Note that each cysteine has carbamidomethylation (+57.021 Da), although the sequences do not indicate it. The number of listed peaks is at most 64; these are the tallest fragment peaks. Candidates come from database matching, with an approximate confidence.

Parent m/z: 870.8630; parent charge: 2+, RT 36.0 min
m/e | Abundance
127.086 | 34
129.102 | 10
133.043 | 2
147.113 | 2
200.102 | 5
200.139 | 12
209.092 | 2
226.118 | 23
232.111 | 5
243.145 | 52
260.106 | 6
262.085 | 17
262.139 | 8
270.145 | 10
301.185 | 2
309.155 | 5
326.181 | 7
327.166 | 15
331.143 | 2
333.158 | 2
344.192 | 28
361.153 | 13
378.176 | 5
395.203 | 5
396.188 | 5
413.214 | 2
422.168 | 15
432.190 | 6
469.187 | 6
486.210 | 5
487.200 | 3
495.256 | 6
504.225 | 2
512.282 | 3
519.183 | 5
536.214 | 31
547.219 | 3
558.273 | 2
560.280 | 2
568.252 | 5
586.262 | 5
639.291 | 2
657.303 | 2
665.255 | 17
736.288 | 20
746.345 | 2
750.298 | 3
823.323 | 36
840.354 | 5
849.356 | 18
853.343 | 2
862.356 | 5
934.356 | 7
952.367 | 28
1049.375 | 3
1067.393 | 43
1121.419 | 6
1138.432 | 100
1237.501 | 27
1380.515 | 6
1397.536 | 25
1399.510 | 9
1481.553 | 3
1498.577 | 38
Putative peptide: (carb)-AKTCVADESAENCDK
P(correct): 70%
Other possibilities: AK(carb)TCVADESAENCDK, probability 25%
Interpreted peaks (first sequence):
  147.113 y1+
  262.139 y2+
  422.168 y3+
  536.214 y4+
  665.255 y5+
  736.288 y6+
  823.323 y7+
  952.367 y8+
  1067.393 y9+
  1138.432 y10+
  1237.501 y11+
  1397.536 y12+
  1498.577 y13+
  243.145 b2+
  344.192 b3+
  504.225 b4+
  129.102 y1-H2O+
  519.183 y4-NH3+
  934.356 y8-H2O+
  1049.375 y9-H2O+
  1380.515 y12-NH3+
  1481.553 y13-NH3+
  226.118 b2-NH3+
  326.181 b3-H2O+
  327.166 b3-NH3+
  486.210 b4-H2O+
  487.200 b4-NH3+
  586.262 b5-NH3+
  657.303 b6-NH3+
  232.111 int. CV-CO
  260.106 int. CV
  262.085 int. TC
  331.143 int. CVA
  361.153 int. TCV
  432.190 int. TCVA
  133.043 C(cam) immonium

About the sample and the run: The sample was sourced from Homo sapiens. Recorded for this sample: strain: LoVo. MS/MS fragmentation: HCD.